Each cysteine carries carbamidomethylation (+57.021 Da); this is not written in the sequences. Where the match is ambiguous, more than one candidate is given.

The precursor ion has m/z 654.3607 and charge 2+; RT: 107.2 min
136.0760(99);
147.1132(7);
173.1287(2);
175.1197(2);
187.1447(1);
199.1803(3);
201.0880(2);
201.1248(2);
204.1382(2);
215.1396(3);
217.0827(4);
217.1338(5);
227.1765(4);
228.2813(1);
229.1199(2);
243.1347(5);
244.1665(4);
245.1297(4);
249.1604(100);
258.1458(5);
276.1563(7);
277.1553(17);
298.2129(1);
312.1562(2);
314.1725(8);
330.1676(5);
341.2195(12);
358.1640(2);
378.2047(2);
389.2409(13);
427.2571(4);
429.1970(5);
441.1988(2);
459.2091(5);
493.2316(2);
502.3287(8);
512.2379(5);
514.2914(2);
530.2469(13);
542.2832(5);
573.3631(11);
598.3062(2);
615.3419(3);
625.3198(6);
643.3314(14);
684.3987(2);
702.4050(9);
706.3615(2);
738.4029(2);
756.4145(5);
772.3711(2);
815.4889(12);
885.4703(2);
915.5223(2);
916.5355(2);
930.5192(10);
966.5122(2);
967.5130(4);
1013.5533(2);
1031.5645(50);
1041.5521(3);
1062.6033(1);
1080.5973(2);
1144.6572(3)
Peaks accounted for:
249.1604 a2
136.0760 Imm-Y
1031.5645 y9
277.1553 b2
389.2409 y3
815.4889 y7
573.3631 y5
930.5192 y8
702.4050 y6
502.3287 y4
314.1725 LEA internal
147.1132 y1
276.1563 y2
429.1970 DLEA internal
243.1347 LE internal
330.1676 ITD internal
258.1458 y2-H2O
459.2091 TDLE internal
227.1765 LL internal
427.2571 LEAL internal
217.0827 TD internal
199.1803 LL-CO internal
215.1396 IT internal
1144.6572 y10
1013.5533 y9-H2O
358.1640 DLE internal
684.3987 y6-H2O
229.1199 DL internal
201.1248 DL-CO internal
201.0880 EA internal
312.1562 ITD-H2O internal
493.2316 b4
378.2047 b3
298.2129 ALL internal
187.1447 IT-CO internal
Peptide call: YITDLEALLEK
Reliability: 99%
Mods: none | Molecular formula: C60H98N12O20 | Calculated mass: 1306.7020 Da | Matched intensity: 79% | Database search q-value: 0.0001 | Order taken from the database: none
Looks chimeric with: FPFSQVFLPPK, charge 2, m/z 653.87; its peaks: y2 244.1665, b2 245.1297, y3 341.2195, b6 706.3615, b8 966.5122, y9 1062.6033

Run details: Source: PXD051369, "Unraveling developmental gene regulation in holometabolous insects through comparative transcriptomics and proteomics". The sample was sourced from Bombyx mori. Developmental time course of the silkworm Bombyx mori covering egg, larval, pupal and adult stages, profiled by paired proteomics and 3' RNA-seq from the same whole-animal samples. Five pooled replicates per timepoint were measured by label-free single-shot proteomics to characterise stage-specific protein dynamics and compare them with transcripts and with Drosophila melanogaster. Recorded for this sample: material: whole animal; time: pupa, day 3 post-pupation; stage: pupa. Protease: trypsin. The instrument in this experiment was Orbitrap Exploris 480; ions were fragmented by HCD.